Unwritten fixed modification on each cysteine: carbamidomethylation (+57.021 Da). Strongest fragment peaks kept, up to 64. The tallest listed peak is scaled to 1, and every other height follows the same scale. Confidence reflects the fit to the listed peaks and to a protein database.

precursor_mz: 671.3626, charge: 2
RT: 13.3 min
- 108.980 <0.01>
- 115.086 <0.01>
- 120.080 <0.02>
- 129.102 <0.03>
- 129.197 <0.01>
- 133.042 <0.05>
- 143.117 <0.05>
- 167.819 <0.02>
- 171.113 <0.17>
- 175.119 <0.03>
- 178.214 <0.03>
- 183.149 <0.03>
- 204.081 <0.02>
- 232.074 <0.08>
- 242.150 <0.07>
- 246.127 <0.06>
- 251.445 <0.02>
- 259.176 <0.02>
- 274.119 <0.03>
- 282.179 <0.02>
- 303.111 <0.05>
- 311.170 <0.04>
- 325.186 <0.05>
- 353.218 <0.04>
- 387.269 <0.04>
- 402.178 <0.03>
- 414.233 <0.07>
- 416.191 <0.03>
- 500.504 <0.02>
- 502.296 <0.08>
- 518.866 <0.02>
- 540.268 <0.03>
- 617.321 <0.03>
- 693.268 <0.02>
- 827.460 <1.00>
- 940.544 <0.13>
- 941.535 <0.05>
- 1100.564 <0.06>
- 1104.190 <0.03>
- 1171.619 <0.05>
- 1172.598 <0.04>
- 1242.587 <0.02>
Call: VAACLPIDDVLR 0.99
Mods: only the fixed ones
Calculated monoisotopic mass: 1340.7122 Da
Mass error: -1.2 ppm
Explained intensity: 78%
Residues the ladder does not order: V1-A2, P6-I7, V10-L11
Fragment annotation: 175.119 (y1) | 387.269 (y3) | 502.296 (y4) | 617.321 (y5) | 827.460 (y7) | 414.233 (y7 2+) | 940.544 (y8) | 1100.564 (y9) | 1171.619 (y10) | 171.113 (b2) | 242.150 (b3) | 402.178 (b4) | 143.117 (a2) | 204.081 (AC-CO internal) | 232.074 (AC internal) | 246.127 (CL-CO internal) | 274.119 (CL internal) | 303.111 (AAC internal) | 540.268 (PIDDV internal) | 133.042 (immonium C(cam))

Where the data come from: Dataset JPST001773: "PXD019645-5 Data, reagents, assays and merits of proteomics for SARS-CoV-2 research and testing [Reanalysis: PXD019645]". The sample was digested using trypsin. Run on Orbitrap Fusion Lumos.